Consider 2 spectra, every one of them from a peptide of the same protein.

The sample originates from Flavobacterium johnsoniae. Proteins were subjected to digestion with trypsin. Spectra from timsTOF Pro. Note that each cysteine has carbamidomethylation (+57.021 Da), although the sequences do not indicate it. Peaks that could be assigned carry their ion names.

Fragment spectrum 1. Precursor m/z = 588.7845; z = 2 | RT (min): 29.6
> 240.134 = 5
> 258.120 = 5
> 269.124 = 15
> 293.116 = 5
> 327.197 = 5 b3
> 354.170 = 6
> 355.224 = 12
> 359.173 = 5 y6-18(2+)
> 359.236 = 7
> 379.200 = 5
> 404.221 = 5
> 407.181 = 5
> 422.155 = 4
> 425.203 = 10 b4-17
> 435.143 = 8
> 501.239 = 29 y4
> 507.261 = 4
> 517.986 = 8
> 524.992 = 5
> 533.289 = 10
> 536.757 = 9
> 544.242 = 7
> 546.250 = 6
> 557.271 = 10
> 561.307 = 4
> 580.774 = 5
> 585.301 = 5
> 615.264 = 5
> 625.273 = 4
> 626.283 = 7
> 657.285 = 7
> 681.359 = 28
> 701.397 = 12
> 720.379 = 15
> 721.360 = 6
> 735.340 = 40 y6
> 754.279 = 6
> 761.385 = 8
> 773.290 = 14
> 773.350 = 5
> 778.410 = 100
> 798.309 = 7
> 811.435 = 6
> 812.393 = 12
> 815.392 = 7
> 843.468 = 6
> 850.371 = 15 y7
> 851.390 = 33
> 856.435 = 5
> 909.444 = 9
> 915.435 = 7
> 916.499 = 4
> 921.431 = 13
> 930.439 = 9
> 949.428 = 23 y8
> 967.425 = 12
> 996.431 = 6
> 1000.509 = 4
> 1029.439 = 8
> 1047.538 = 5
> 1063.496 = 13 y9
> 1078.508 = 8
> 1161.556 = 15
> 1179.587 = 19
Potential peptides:
- LNVDFSPNDR 99%

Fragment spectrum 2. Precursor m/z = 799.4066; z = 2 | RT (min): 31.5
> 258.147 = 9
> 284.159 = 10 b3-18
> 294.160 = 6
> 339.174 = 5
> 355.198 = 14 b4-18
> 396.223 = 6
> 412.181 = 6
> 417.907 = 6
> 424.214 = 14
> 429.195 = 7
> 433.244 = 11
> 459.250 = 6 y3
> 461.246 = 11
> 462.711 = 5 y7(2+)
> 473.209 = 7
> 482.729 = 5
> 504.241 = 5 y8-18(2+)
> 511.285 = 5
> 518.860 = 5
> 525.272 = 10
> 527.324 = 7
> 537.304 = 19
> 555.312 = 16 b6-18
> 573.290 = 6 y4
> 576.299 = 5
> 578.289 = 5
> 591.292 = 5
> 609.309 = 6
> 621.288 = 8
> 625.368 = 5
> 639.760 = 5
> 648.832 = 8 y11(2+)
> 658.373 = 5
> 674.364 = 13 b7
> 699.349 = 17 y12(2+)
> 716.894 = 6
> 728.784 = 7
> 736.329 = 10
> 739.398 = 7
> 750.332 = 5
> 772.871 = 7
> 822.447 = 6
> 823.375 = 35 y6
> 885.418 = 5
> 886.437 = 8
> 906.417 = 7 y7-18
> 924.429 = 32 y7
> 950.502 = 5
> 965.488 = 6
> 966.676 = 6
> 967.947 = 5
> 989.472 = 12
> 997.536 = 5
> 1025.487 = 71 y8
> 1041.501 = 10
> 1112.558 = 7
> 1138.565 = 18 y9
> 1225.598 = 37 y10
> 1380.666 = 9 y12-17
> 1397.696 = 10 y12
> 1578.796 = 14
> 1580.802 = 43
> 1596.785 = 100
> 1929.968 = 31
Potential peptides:
- SLTASITTSYNFHR 99%

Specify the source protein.
Outer membrane receptor proteins, mostly Fe transport (SAMN05444388_102258, A0A1M5IUG1).

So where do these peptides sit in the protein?
LNVDFSPNDR (308-317), SLTASITTSYNFHR (381-394).

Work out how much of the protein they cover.
24 of its 803 residues (3%).